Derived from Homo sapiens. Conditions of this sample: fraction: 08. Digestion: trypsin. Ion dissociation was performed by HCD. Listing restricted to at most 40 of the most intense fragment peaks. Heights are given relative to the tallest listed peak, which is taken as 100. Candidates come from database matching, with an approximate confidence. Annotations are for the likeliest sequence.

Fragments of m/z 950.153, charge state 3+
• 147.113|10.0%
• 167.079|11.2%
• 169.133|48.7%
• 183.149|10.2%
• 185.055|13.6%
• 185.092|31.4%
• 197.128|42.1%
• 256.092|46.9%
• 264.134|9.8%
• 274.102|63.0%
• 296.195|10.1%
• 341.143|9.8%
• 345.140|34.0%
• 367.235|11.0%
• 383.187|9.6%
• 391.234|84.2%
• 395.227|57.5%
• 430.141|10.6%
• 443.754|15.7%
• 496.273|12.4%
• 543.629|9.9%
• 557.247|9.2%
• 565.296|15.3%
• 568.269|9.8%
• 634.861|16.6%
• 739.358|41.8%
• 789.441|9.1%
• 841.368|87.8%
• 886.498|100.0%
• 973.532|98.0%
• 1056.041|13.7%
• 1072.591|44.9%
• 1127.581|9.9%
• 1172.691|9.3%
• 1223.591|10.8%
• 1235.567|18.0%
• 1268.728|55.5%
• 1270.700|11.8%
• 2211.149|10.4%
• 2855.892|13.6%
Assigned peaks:
- y8, 886.498
- y9, 973.532
- y3, 391.234
- b3, 274.102
- y7(2+), 395.227
- y12, 1268.728
- PV-CO internal, 169.133
- b3-H2O, 256.092
- y10, 1072.591
- PV internal, 197.128
- b8, 739.358
- b4, 345.140
- PS internal, 185.092
- y12(2+), 634.861
- y8(2+), 443.754
- b2-H2O, 185.055
- PPTSI internal, 496.273
- PS-H2O internal, 167.079
- PVV internal, 296.195
- y1, 147.113
- PGADNL internal, 568.269
- PGAD internal, 341.143
- y7, 789.441
Likeliest peptide: DSAAPSPIPGADNLSADPVVSPPTSIPFK as its M+1 isotope, probability 90%
Formula: C127H199N31O43
Explained intensity: 76%
Source protein: FK506-binding protein 15 (FKBP15, Q5T1M5)
Organism: Homo sapiens